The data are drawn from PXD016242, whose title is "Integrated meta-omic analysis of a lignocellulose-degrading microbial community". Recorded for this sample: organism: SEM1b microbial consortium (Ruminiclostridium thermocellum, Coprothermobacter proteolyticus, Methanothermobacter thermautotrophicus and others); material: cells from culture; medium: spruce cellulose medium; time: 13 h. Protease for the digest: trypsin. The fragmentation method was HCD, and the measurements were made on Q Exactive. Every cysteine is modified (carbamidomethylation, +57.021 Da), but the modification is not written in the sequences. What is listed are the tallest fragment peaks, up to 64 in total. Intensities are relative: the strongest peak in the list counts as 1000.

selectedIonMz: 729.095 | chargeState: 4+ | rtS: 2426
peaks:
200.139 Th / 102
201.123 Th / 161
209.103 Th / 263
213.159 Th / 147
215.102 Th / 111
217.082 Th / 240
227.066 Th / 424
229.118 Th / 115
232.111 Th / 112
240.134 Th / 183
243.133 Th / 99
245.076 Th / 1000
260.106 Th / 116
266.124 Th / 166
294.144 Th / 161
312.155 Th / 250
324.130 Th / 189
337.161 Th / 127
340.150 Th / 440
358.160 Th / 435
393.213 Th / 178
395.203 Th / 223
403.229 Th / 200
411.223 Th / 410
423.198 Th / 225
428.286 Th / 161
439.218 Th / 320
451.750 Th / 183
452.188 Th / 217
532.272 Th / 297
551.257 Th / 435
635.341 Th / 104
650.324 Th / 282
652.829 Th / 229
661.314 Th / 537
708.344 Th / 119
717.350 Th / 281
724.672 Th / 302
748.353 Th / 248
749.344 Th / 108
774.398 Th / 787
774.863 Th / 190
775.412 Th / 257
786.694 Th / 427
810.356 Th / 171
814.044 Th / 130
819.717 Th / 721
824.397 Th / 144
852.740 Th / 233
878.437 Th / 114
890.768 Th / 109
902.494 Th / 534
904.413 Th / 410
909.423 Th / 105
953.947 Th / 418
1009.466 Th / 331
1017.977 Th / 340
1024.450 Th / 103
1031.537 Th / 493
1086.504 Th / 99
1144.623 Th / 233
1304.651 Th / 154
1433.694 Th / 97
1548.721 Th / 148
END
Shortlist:
1. EDLVVDAHQVCVDECLEKLEELDR (confidence 0.99)
Theoretical neutral mass: 2912.3532 Da; Share of listed intensity explained: 78%; Backbone bonds with an ion: 20 of 23; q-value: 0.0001; Protein: H(2):CoB-CoM heterodisulfide,ferredoxin reductase subunit B (hdrB, O27907); Location: 273-296; Taxon: Methanothermobacter thermautotrophicus; Neutral mass: 2912.351 Da; Order not shown by the fragments: E1-D2, L22-R24
Fragment assignments:
internal DL-CO	201.12
internal AH	209.10
internal LV	213.16
internal VD	215.10
a2	217.08
b2-H2O	227.07
internal DL	229.12
internal VC-CO	232.11
internal LE	243.13
b2	245.08
internal VC	260.11
internal HQ	266.12
internal DAH	324.13
internal AHQ	337.16
b3-H2O	340.15
b3	358.16
y3	403.23
internal VDAH	423.20
b4-H2O	439.22
y7 2+	451.75
internal DAHQ	452.19
y4	532.27
y10 2+	652.83
y5	661.31
y11-H2O 2+	708.34
y11 2+	717.35
y17 3+	724.67
y18 3+	748.35
y6	774.40
y12 2+	774.86
y19 3+	786.69
y20 3+	819.72
y13 2+	824.40
y21 3+	852.74
y7	902.49
y14 2+	904.41
y15 2+	953.95
y16-NH3 2+	1009.47
y16 2+	1017.98
y8	1031.54
y17 2+	1086.50
y9	1144.62
y10	1304.65
y11	1433.69
y12	1548.72